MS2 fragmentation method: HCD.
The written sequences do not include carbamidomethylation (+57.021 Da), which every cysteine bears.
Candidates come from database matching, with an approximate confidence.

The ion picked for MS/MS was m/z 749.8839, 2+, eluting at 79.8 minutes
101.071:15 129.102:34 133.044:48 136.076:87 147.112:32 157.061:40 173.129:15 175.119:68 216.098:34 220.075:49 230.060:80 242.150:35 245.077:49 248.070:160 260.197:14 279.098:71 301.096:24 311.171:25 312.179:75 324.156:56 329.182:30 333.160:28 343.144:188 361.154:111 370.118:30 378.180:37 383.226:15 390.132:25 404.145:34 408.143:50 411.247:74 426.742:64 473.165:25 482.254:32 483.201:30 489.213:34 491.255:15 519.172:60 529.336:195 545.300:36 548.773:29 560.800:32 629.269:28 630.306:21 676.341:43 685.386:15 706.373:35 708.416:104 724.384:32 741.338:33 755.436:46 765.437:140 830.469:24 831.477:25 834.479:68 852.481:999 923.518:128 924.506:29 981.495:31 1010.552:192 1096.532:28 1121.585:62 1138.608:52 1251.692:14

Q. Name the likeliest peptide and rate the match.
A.
1. CSIQSAPPEPATLK - 99%

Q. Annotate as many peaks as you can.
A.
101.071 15 immonium Q
129.102 34 y1-H2O
133.044 48 a1
136.076 87 unknown
147.112 32 y1
157.061 40 unknown
173.129 15 unknown
175.119 68 unknown
216.098 34 internal QS
220.075 49 a2
230.060 80 b2-H2O
242.150 35 internal IQ
245.077 49 unknown
248.070 160 b2
260.197 14 y2
279.098 71 unknown
301.096 24 unknown
311.171 25 internal SIQ-H2O
312.179 75 unknown
324.156 56 internal PPE
329.182 30 internal SIQ
333.160 28 a3
343.144 188 b3-H2O
361.154 111 b3
370.118 30 unknown
378.180 37 unknown
383.226 15 internal PATL
390.132 25 unknown
404.145 34 unknown
408.143 50 unknown
411.247 74 unknown
426.742 64 y8++
473.165 25 unknown
482.254 32 unknown
483.201 30 unknown
489.213 34 b4
491.255 15 unknown
519.172 60 unknown
529.336 195 y5
545.300 36 unknown
548.773 29 unknown
560.800 32 y11-H2O++
629.269 28 b6-H2O
630.306 21 unknown
676.341 43 unknown
685.386 15 unknown
706.373 35 unknown
708.416 104 unknown
724.384 32 unknown
741.338 33 unknown
755.436 46 y7
765.437 140 unknown
830.469 24 unknown
831.477 25 unknown
834.479 68 y8-H2O
852.481 999 y8
923.518 128 y9
924.506 29 unknown
981.495 31 unknown
1010.552 192 y10
1096.532 28 unknown
1121.585 62 y11-NH3
1138.608 52 y11
1251.692 14 y12

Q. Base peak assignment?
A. m/z 852.481 is identified as y8, representing the last 8 residues (PPEPATLK), charge 1+.

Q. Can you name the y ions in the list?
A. y1, y2, y5, y7, y8, y9, y10, y11 and y12.